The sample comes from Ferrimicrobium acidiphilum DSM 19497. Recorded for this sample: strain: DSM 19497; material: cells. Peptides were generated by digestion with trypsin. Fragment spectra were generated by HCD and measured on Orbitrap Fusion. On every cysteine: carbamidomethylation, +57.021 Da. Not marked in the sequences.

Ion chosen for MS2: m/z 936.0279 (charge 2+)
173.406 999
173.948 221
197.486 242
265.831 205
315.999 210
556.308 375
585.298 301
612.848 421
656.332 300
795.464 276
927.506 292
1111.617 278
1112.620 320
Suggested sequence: SALQNAASIAALLLTTEAL
Confidence: 60%
Also possible: none
Neutral mass: 1870.041 Da
Identified fragments: 585.298: b6+, 656.332: b7+, 927.506: b10+, 1111.617: b12+, 1112.620: b12+ isotope